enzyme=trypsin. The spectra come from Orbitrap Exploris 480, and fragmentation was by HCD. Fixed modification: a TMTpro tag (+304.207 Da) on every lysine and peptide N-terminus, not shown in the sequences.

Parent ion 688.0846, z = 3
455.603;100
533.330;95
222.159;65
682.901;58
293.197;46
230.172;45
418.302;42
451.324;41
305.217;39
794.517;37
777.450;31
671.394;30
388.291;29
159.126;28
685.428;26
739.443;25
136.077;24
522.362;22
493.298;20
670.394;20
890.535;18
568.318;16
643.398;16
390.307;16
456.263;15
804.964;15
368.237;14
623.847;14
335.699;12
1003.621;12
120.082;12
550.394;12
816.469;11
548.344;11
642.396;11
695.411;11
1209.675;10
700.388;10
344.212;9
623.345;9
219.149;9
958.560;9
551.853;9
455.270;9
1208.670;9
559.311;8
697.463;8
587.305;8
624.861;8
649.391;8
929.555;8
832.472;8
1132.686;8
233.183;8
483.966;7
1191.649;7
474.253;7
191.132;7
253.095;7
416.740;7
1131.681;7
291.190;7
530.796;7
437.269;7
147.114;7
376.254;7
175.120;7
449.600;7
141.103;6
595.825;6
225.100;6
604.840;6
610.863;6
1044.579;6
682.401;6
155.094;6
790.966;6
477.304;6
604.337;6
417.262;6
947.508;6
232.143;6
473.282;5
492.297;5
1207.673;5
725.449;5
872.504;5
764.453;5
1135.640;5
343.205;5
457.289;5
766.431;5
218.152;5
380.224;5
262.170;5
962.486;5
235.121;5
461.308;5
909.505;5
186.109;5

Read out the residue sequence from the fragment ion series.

Neutral mass 2061.232 Da (precursor m/z 688.0846, 3+).

Reading from the C-terminal end, the y series starts at water plus a proton (19.018):
y1 451.324: +432.306 = K(+304.21)
y2 550.394: +99.070 = V
y3 697.463: +147.069 = F
y4 794.517: +97.054 = P
From the last y ion to the intact peptide (MH+): 1267.72 = residues not identified by this step

b series, read from the N-terminus, starting from a proton (1.007):
b1 376.254: +375.247 = A with the terminal +304.21
b2 477.304: +101.050 = T
b3 548.344: +71.040 = A
b4 649.391: +101.047 = T
b5 777.450: +128.059 = Q
b6 890.535: +113.085 = L/I
b7 1003.621: +113.086 = L/I
b8 1131.681: +128.060 = Q

From b 1131.681, y 794.517 and the neutral mass: 137.05 = H

Matched to ATATQLLQHPFVK, 2061.223 Da calc. The masses do not tell L from I, so that choice is not read from the ladders.

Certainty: 0.90
Peak labels:
| m/z | ion |
|---|---|
| 120.082 | F immonium |
| 305.217 | whole tag |
| 376.254 | b1 |
| 451.324 | y1 |
| 477.304 | b2 |
| 548.344 | b3 |
| 550.394 | y2 |
| 649.391 | b4 |
| 697.463 | y3 |
| 777.450 | b5 |
| 794.517 | y4 |
| 890.535 | b6 |
| 1003.621 | b7 |
| 1131.681 | b8 |
| 1132.686 | b8 isotope |